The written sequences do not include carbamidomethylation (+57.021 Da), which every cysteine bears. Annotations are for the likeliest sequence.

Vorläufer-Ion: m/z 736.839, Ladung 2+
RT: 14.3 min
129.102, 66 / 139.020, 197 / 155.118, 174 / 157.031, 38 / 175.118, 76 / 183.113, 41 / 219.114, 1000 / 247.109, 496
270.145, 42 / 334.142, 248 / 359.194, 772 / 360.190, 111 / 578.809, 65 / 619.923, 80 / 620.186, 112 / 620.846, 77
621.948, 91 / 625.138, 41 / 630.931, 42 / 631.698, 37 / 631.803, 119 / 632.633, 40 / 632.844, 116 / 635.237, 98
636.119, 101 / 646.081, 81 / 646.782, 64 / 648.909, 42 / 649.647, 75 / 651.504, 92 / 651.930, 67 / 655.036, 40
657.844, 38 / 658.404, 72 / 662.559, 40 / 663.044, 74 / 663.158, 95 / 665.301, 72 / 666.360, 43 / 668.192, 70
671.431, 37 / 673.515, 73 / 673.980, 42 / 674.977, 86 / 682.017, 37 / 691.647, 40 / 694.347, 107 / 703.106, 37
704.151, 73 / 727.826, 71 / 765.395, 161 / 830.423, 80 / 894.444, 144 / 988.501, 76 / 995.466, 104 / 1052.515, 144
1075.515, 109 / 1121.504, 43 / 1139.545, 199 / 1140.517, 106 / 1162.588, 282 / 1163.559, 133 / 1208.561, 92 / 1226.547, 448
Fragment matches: 175.118 (y1+), 694.347 (y6+), 765.395 (y7+), 894.444 (y8+), 995.466 (y9+), 1052.515 (y10+), 1139.545 (y11+), 1226.547 (y12+), 247.109 (b2+), 334.142 (b3+), 988.501 (y10-CH4SO+), 1121.504 (y11-H2O+), 1208.561 (y12-H2O+), 183.113 (b2-CH4SO+), 270.145 (b3-CH4SO+), 219.114 (a2+), 727.826 (prec-H2O++)
Top candidate: M[+15.9949]VSSGTEATM[+15.9949]SALR
Probability correct: 0.99
Molecular formula: C57H101N17O24S2
Matched intensity: 44%
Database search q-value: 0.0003
From protein: Glutamate-1-semialdehyde 2,1-aminomutase (hemL, P30949)
Location: 114-127
Protein's organism: Bacillus subtilis
Precursor neutral mass: 1471.663 Da
Order taken from the database: M1-V2, T9-L13

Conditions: Sample from Bacillus subtilis. Recorded for this sample: strain: NCIB3610. enzyme=trypsin. What were the spectra measured on? Q Exactive.